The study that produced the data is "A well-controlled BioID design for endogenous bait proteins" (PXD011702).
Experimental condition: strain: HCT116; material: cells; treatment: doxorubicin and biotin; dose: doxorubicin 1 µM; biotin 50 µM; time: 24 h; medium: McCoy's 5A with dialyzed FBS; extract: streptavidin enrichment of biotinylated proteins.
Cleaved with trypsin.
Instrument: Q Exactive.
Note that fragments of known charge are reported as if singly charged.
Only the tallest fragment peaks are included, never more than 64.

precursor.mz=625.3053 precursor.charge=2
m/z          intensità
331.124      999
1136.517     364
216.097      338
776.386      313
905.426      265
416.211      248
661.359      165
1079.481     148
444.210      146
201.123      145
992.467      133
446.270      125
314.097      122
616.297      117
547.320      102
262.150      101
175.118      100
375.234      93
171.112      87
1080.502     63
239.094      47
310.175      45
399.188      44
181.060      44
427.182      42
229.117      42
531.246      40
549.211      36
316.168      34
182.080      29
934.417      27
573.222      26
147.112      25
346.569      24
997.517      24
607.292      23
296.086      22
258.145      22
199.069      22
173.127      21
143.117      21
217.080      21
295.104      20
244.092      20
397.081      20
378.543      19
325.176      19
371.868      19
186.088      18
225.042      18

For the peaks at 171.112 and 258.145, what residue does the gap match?
The step is 87.033; serine (S) has residue mass 87.032 and matches it.

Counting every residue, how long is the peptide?
12 residues long.

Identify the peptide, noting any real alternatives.
1) LGSSEDNTALSR | confident, 99%

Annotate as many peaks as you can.
175.118 (y1) | 262.150 (y2) | 375.234 (y3) | 446.270 (y4) | 547.320 (y5) | 661.359 (y6) | 776.386 (y7) | 905.426 (y8) | 992.467 (y9) | 1079.481 (y10) | 1136.517 (y11) | 171.112 (b2) | 258.145 (b3) | 444.210 (y8-H2O++) | 531.246 (y10-H2O++) | 143.117 (a2) | 616.297 (prec-H2O++) | 173.127 (internal LS-CO) | 199.069 (internal SE-H2O) | 201.123 (internal LS) | 216.097 (internal NT) | 217.080 (internal SE) | 331.124 (internal DNT)

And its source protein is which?
Sorting nexin-1 (SNX1, Q13596), residues 354 to 365.

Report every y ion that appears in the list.
y1, y2, y3, y4, y5, y6, y7, y8, y9, y10 and y11.